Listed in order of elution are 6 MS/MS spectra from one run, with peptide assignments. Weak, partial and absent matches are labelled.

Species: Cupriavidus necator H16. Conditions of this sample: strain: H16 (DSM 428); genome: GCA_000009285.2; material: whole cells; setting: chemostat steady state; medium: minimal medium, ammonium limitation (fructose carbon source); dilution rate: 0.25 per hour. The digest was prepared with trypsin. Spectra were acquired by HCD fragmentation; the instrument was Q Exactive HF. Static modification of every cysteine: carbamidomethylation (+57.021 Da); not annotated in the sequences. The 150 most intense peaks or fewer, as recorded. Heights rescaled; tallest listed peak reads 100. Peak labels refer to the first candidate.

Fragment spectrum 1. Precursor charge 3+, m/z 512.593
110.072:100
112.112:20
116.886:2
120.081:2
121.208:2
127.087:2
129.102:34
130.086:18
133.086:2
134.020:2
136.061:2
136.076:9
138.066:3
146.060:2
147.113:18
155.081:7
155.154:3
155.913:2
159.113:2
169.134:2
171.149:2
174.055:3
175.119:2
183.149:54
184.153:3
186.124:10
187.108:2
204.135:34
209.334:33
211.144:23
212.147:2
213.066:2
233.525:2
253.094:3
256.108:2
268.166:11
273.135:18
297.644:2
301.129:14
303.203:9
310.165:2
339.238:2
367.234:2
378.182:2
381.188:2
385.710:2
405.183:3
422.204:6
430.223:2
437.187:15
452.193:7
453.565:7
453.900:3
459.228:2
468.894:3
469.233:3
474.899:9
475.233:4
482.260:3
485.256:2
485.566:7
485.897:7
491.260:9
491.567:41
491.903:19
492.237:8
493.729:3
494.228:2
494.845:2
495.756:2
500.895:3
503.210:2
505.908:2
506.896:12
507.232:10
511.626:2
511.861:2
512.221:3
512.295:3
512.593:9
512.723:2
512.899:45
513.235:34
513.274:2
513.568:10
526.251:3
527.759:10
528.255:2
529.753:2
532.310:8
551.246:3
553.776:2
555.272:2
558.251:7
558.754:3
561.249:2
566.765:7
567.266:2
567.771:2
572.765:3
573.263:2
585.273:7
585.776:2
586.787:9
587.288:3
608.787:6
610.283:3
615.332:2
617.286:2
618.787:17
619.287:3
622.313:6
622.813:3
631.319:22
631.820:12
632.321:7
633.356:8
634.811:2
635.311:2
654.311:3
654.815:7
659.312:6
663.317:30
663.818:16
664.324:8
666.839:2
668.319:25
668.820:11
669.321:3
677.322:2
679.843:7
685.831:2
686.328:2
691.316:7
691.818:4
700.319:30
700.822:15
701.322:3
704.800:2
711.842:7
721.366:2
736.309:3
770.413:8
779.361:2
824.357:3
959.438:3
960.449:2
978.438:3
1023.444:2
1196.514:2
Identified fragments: 147.11 (y1) | 204.14 (y2) | 303.20 (y3) | 532.31 (y6) | 633.36 (y7) | 770.41 (y8) | 385.71 (y8^2) | 459.23 (y9^2) | 527.76 (y10^2) | 585.27 (y11^2) | 634.81 (y12^2) | 663.32 (y13^2) | 211.14 (b2) | 268.17 (b3) | 367.23 (b4) | 482.26 (b5) | 310.17 (b6^2) | 617.29 (b12^2) | 129.10 (y1-18) | 130.09 (y1-17) | 186.12 (y2-18) | 187.11 (y2-17) | 495.76 (y10-64^2) | 631.32 (y13-64^2) | 654.31 (y13-18^2) | 493.73 (b9-18^2) | 572.77 (b11-18^2) | 112.11 (a1) | 183.15 (a2) | 339.24 (a4) | 491.26 (precursor-64^3) | 512.59 (precursor^3) | 253.09 (internal-DH) | 110.07 (H immonium) | 184.15 (a2+i) | 212.15 (b2+i) | 494.23 (b9-18^2+i) | 573.26 (b11-18^2+i) | 585.78 (y11^2+i) | 631.82 (y13-64^2+i) | 632.32 (y13-64^2+2i) | 635.31 (y12^2+i) | 663.82 (y13^2+i) | 664.32 (y13^2+2i)
Ranked matches:
#1 [Delta:H(2)C(2)]-LAGVDHM[Oxidation]HTGTAVGK (60%)

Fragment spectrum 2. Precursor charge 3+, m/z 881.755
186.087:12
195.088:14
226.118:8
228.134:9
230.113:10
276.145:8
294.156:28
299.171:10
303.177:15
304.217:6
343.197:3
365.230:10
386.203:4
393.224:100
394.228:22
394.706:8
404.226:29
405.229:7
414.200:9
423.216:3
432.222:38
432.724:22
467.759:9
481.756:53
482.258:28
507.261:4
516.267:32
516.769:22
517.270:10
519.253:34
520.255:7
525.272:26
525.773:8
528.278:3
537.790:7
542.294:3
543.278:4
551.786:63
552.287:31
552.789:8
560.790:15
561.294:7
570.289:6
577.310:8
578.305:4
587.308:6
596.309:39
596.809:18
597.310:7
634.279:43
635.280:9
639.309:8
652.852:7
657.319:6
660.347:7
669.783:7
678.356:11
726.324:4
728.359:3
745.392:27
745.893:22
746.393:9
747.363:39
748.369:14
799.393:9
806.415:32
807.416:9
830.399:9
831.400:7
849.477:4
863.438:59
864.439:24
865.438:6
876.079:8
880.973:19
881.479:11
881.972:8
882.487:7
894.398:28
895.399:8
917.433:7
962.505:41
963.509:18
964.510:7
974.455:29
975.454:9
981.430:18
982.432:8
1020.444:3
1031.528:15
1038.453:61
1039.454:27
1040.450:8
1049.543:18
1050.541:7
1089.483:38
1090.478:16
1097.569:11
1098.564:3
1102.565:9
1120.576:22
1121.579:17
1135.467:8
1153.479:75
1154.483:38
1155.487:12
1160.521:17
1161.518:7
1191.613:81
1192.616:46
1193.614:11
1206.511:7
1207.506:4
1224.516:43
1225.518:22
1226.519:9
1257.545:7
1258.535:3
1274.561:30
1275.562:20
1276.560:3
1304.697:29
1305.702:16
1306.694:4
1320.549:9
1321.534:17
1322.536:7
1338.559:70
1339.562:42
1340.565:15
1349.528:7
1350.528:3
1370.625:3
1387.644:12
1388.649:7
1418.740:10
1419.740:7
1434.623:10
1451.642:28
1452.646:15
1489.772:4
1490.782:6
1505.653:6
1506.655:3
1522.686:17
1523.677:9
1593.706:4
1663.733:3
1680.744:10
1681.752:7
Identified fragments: 303.18 (y2) | 404.23 (y3) | 519.25 (y4) | 634.28 (y5) | 747.36 (y6) | 894.40 (y7) | 981.43 (y8) | 1038.45 (y9) | 1153.48 (y10) | 1224.52 (y11) | 1338.56 (y12) | 669.78 (y12^2) | 1451.64 (y13) | 726.32 (y13^2) | 1522.69 (y14) | 1593.71 (y15) | 1680.74 (y16) | 195.09 (b2) | 294.16 (b3) | 393.22 (b4) | 577.31 (b6) | 678.36 (b7) | 806.42 (b8) | 863.44 (b9) | 432.22 (b9^2) | 962.51 (b10) | 481.76 (b10^2) | 1049.54 (b11) | 525.27 (b11^2) | 1120.58 (b12) | 560.79 (b12^2) | 1191.61 (b13) | 596.31 (b13^2) | 1304.70 (b14) | 652.85 (b14^2) | 1418.74 (b15) | 1489.77 (b16) | 745.39 (b16^2) | 830.40 (y7-64) | 917.43 (y8-64) | 974.46 (y9-64) | 1020.44 (y9-18) | 1089.48 (y10-64) | 1135.47 (y10-18) | 1160.52 (y11-64) | 1206.51 (y11-18) | 1274.56 (y12-64) | 1320.55 (y12-18) | 1321.53 (y12-17) | 1387.64 (y13-64) | 1434.62 (y13-17) | 1505.65 (y14-17) | 1663.73 (y16-17) | 276.15 (b3-18) | 660.35 (b7-18) | 394.71 (b8-18^2) | 423.22 (b9-18^2) | 1031.53 (b11-18) | 516.27 (b11-18^2) | 1102.57 (b12-18) | 551.79 (b12-18^2) | 587.31 (b13-18^2) | 365.23 (a4) | 186.09 (internal-QG) | 228.13 (internal-LN) | 230.11 (internal-TQ) | 299.17 (internal-ALN) | 343.20 (internal-SAAL) | 386.20 (internal-TQGV) | 414.20 (internal-PSTQ) | 570.29 (internal-PSTQGV) | 394.23 (b4+i) | 405.23 (y3+i) | 432.72 (b9^2+i) | 482.26 (b10^2+i) | 516.77 (b11-18^2+i) | 517.27 (b11-18^2+2i) | 520.26 (y4+i) | 525.77 (b11^2+i) | 552.29 (b12-18^2+i) | 552.79 (b12-18^2+2i) | 561.29 (b12^2+i) | 596.81 (b13^2+i) | 597.31 (b13^2+2i) | 635.28 (y5+i) | 745.89 (b16^2+i) | 746.39 (b16^2+2i) | 748.37 (y6+i) | 807.42 (b8+i) | 831.40 (y7-64+i) | 864.44 (b9+i) | 865.44 (b9+2i) | 895.40 (y7+i) | 963.51 (b10+i) | 964.51 (b10+2i) | 975.45 (y9-64+i) | 982.43 (y8+i) | 1039.45 (y9+i) | 1040.45 (y9+2i) | 1050.54 (b11+i) | 1090.48 (y10-64+i) | 1121.58 (b12+i) | 1154.48 (y10+i) | 1155.49 (y10+2i) | 1161.52 (y11-64+i) | 1192.62 (b13+i) | 1193.61 (b13+2i) | 1207.51 (y11-18+i) | 1225.52 (y11+i) | 1226.52 (y11+2i) | 1275.56 (y12-64+i) | 1276.56 (y12-64+2i) | 1305.70 (b14+i) | 1322.54 (y12-17+i) | 1339.56 (y12+i) | 1340.57 (y12+2i) | 1388.65 (y13-64+i) | 1419.74 (b15+i) | 1452.65 (y13+i) | 1490.78 (b16+i) | 1506.66 (y14-17+i) | 1523.68 (y14+i) | 1681.75 (y16+i)
Ranked matches:
#1 HGVVPSTQGVSAALNADGSM[Oxidation]LDDTQR selected as M+1 (99%)
Modifications: oxidation on M20
Matched intensity: 93%
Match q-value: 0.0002

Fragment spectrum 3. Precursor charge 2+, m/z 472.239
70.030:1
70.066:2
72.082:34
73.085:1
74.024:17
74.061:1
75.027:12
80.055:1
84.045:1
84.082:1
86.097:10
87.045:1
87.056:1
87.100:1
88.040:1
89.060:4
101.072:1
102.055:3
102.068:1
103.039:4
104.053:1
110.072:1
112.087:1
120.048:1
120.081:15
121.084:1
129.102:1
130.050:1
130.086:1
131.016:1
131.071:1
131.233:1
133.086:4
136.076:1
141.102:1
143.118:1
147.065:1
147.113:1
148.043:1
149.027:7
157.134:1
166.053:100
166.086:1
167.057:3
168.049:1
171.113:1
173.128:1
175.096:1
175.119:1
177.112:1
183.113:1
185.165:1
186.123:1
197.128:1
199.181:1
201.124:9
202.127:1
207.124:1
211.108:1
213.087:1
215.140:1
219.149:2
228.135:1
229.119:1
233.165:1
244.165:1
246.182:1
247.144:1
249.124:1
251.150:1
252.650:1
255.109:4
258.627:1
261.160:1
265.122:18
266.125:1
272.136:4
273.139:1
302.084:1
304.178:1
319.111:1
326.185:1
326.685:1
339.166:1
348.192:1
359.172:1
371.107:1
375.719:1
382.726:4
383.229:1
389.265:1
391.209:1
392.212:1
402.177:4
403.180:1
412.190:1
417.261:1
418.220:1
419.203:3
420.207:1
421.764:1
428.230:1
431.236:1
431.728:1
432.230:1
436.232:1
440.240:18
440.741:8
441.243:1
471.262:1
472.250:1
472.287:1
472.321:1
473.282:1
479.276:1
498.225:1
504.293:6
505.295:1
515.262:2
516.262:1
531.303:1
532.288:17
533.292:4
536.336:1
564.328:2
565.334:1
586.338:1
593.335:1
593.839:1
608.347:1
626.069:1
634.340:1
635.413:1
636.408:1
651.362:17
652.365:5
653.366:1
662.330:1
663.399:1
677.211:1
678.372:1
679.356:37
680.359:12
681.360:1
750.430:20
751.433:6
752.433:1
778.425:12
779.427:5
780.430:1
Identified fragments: 166.05 (y1) | 265.12 (y2) | 412.19 (y3) | 272.14 (b2) | 419.20 (b3) | 532.29 (b4) | 679.36 (b5) | 778.43 (b6) | 102.06 (y1-64) | 148.04 (y1-18) | 201.12 (y2-64) | 348.19 (y3-64) | 608.35 (y5-64) | 255.11 (b2-17) | 402.18 (b3-17) | 515.26 (b4-17) | 662.33 (b5-17) | 88.04 (a1) | 391.21 (a3) | 504.29 (a4) | 651.36 (a5) | 750.43 (a6) | 440.24 (precursor-64^2) | 219.15 (internal-FV-28) | 233.17 (internal-FL-28) | 247.14 (internal-FV) | 261.16 (internal-FL) | 304.18 (internal-RF) | 417.26 (internal-RFL) | 564.33 (internal-RFLF) | 72.08 (V immonium) | 86.10 (L/I immonium) | 104.05 (M immonium) | 112.09 (R-17 immonium) | 120.08 (F immonium) | 73.09 (V immonium+i) | 87.10 (L/I immonium+i) | 121.08 (F immonium+i) | 167.06 (y1+i) | 202.13 (y2-64+i) | 266.13 (y2+i) | 273.14 (b2+i) | 392.21 (a3+i) | 403.18 (b3-17+i) | 420.21 (b3+i) | 440.74 (precursor-64^2+i) | 441.24 (precursor-64^2+2i) | 505.30 (a4+i) | 516.26 (b4-17+i) | 533.29 (b4+i) | 565.33 (internal-RFLF+i) | 652.37 (a5+i) | 653.37 (a5+2i) | 680.36 (b5+i) | 681.36 (b5+2i) | 751.43 (a6+i) | 752.43 (a6+2i) | 779.43 (b6+i) | 780.43 (b6+2i)
Ranked matches:
#1 DRFLFVM[Oxidation] (99%)
Modifications: oxidation on M7
Matched intensity: 81%
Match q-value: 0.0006
Specificity: one end was not made by the enzyme

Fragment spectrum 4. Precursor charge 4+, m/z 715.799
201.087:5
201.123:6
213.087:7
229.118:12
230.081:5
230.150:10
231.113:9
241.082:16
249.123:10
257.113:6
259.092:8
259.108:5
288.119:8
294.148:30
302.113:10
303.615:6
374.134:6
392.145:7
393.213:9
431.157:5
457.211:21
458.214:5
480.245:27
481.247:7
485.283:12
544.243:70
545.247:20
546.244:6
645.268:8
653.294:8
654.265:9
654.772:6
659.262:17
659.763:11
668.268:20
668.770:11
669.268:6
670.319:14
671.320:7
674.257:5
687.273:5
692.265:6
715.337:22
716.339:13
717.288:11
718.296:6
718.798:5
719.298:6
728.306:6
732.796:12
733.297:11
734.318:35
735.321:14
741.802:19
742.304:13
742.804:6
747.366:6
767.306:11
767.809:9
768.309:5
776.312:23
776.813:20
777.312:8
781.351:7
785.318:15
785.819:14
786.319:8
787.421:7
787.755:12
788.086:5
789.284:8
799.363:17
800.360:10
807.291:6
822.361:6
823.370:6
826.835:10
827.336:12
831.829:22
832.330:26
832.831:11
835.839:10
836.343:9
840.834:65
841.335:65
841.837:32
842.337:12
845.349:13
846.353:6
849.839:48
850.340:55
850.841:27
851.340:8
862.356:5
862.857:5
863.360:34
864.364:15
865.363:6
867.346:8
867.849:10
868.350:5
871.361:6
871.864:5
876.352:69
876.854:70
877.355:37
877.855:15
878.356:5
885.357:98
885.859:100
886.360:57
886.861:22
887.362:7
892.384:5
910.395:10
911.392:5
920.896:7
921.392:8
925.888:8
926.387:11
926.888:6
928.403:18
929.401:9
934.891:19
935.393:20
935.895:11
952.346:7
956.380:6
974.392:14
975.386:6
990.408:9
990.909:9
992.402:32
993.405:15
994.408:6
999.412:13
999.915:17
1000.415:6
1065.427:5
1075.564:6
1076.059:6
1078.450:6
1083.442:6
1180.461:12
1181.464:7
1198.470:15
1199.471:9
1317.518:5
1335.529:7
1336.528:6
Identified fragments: 294.15 (y2) | 457.21 (y3) | 544.24 (y4) | 734.32 (y5) | 863.36 (y6) | 992.40 (y7) | 392.15 (b3) | 692.27 (b5) | 807.29 (b6) | 1083.44 (b8) | 1198.47 (b9) | 1335.53 (b10) | 668.27 (b10^2) | 741.80 (b11^2) | 785.32 (b12^2) | 849.84 (b13^2) | 885.36 (b14^2) | 934.89 (b15^2) | 999.41 (b16^2) | 230.15 (y2-64) | 393.21 (y3-64) | 480.25 (y4-64) | 670.32 (y5-64) | 799.36 (y6-64) | 845.35 (y6-18) | 928.40 (y7-64) | 974.39 (y7-18) | 259.11 (b2-18) | 374.13 (b3-18) | 674.26 (b5-18) | 789.28 (b6-18) | 952.35 (b7-18) | 1065.43 (b8-18) | 1180.46 (b9-18) | 1317.52 (b10-18) | 659.26 (b10-18^2) | 732.80 (b11-18^2) | 776.31 (b12-18^2) | 840.83 (b13-18^2) | 876.35 (b14-18^2) | 925.89 (b15-18^2) | 990.41 (b16-18^2) | 249.12 (a2) | 201.09 (internal-EA) | 201.12 (internal-LD-28) | 229.12 (internal-LD) | 241.08 (internal-EE-18) | 259.09 (internal-EE) | 288.12 (internal-SEA) | 458.21 (y3+i) | 481.25 (y4-64+i) | 545.25 (y4+i) | 659.76 (b10-18^2+i) | 668.77 (b10^2+i) | 669.27 (b10^2+2i) | 671.32 (y5-64+i) | 733.30 (b11-18^2+i) | 735.32 (y5+i) | 742.30 (b11^2+i) | 742.80 (b11^2+2i) | 776.81 (b12-18^2+i) | 777.31 (b12-18^2+2i) | 785.82 (b12^2+i) | 786.32 (b12^2+2i) | 800.36 (y6-64+i) | 841.34 (b13-18^2+i) | 841.84 (b13-18^2+2i) | 842.34 (b13-18^2+3i) | 846.35 (y6-18+i) | 850.34 (b13^2+i) | 850.84 (b13^2+2i) | 851.34 (b13^2+3i) | 864.36 (y6+i) | 865.36 (y6+2i) | 876.85 (b14-18^2+i) | 877.36 (b14-18^2+2i) | 877.86 (b14-18^2+3i) | 885.86 (b14^2+i) | 886.36 (b14^2+2i) | 886.86 (b14^2+3i) | 926.39 (b15-18^2+i) | 926.89 (b15-18^2+2i) | 929.40 (y7-64+i) | 935.39 (b15^2+i) | 935.90 (b15^2+2i) | 990.91 (b16-18^2+i) | 993.41 (y7+i) | 994.41 (y7+2i) | 999.92 (b16^2+i) | 1000.42 (b16^2+2i) | 1181.46 (b9-18+i) | 1199.47 (b9+i) | 1336.53 (b10+i)
Ranked matches:
#1 EFDYHDYLDHFSEAVEEW[Trp->Kynurenin]SYM[Oxidation]K (90%)
Modifications: oxidation to kynurenine on W18 and oxidation on M21
Matched intensity: 79%
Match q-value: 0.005

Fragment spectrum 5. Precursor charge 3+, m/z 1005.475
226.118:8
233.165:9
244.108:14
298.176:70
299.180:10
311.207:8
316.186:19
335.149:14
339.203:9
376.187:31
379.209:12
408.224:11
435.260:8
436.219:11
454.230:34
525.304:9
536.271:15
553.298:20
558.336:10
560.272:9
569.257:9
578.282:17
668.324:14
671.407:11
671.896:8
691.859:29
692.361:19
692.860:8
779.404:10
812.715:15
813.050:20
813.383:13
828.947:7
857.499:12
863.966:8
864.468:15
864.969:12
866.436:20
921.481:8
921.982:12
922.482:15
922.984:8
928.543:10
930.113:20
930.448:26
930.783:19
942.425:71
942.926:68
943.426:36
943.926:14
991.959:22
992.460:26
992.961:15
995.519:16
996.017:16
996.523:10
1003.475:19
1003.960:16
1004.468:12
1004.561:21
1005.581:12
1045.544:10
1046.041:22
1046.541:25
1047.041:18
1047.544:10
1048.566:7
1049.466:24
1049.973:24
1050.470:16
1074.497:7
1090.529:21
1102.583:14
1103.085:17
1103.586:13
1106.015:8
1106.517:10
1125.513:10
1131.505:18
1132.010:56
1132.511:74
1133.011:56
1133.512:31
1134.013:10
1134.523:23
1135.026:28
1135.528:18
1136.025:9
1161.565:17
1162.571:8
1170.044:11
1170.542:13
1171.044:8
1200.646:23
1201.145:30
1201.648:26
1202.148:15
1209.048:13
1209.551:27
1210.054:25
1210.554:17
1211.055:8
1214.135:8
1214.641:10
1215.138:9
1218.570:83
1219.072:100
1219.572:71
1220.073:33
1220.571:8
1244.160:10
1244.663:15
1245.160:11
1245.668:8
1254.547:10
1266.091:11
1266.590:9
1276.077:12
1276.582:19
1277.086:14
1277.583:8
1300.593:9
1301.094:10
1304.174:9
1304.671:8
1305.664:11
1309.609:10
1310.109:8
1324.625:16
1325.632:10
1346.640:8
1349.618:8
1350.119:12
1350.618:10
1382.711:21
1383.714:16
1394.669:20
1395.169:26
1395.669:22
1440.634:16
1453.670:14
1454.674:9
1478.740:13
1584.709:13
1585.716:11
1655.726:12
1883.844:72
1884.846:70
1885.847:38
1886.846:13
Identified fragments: 379.21 (y3) | 779.40 (y7) | 866.44 (y8) | 1090.53 (y10) | 1161.57 (y11) | 1324.63 (y12) | 1453.67 (y13) | 1584.71 (y14) | 1883.84 (y17) | 942.43 (y17^2) | 991.96 (y18^2) | 1049.47 (y19^2) | 1106.02 (y20^2) | 1170.04 (y22^2) | 1218.57 (y23^2) | 1276.08 (y24^2) | 1349.62 (y25^2) | 316.19 (b3) | 578.28 (b5) | 1074.50 (b20^2) | 1125.51 (y21-18^2) | 298.18 (b3-18) | 560.27 (b5-18) | 226.12 (internal-PAG) | 339.20 (internal-PAGL) | 376.19 (internal-LFD) | 454.23 (internal-PAGLD) | 553.30 (internal-PAGLDV) | 299.18 (b3-18+i) | 942.93 (y17^2+i) | 943.43 (y17^2+2i) | 943.93 (y17^2+3i) | 992.46 (y18^2+i) | 992.96 (y18^2+2i) | 1049.97 (y19^2+i) | 1050.47 (y19^2+2i) | 1106.52 (y20^2+i) | 1162.57 (y11+i) | 1170.54 (y22^2+i) | 1171.04 (y22^2+2i) | 1219.07 (y23^2+i) | 1219.57 (y23^2+2i) | 1220.07 (y23^2+3i) | 1276.58 (y24^2+i) | 1277.09 (y24^2+2i) | 1277.58 (y24^2+3i) | 1325.63 (y12+i) | 1350.12 (y25^2+i) | 1350.62 (y25^2+2i) | 1454.67 (y13+i) | 1585.72 (y14+i) | 1884.85 (y17+i) | 1885.85 (y17+2i) | 1886.85 (y17+3i)
Ranked matches:
#1 TTLFDPAGLDVPAMMEYASHSGTIEGFR selected as M+1 (99%)
Modifications: none
Matched intensity: 47%
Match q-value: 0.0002

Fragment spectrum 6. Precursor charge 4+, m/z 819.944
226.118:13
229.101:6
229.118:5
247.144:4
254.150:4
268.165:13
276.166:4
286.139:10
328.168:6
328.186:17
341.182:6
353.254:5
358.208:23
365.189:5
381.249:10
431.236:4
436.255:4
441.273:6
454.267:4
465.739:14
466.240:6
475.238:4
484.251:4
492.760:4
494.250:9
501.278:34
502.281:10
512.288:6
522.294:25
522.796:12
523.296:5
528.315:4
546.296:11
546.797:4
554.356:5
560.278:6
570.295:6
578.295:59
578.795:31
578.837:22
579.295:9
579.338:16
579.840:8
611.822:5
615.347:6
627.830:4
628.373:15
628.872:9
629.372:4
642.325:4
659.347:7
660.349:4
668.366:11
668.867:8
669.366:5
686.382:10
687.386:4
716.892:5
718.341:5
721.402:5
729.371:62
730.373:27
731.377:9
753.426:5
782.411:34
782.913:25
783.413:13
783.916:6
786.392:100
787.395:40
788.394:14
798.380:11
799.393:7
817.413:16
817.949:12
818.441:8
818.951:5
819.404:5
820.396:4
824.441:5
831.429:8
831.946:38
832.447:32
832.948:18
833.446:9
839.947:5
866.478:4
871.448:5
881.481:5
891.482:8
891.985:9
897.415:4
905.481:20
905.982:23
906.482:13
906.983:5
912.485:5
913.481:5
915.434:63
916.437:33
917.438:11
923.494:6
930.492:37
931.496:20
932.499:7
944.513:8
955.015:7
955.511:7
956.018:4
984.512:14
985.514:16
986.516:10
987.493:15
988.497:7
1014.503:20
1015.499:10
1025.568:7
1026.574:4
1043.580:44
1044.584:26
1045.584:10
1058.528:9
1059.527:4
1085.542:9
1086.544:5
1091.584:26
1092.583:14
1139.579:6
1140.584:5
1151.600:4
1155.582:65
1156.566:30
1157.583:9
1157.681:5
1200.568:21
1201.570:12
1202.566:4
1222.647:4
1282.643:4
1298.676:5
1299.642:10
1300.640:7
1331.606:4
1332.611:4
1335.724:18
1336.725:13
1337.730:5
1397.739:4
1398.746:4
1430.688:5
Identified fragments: 358.21 (y3) | 528.32 (y5) | 615.35 (y6) | 686.38 (y7) | 465.74 (y9^2) | 987.49 (y10) | 494.25 (y10^2) | 1058.53 (y11) | 1155.58 (y12) | 578.30 (y12^2) | 627.83 (y13^2) | 341.18 (y3-17) | 454.27 (y4-17) | 668.37 (y7-18) | 866.48 (y9-64) | 923.49 (y10-64) | 1091.58 (y12-64) | 546.30 (y12-64^2) | 912.49 (y18-18^2) | 1092.58 (precursor^3) | 466.24 (y9^2+i) | 546.80 (y12-64^2+i) | 578.80 (y12^2+i) | 579.30 (y12^2+2i) | 669.37 (y7-18+i) | 687.39 (y7+i) | 988.50 (y10+i) | 1059.53 (y11+i)
Ranked matches:
#1 IVPGLLMGALQFGHLPMVFVPAGPM[Oxidation]ASGLPNK selected as M+1 (90%)
Modifications: oxidation on M25
Matched intensity: 20%
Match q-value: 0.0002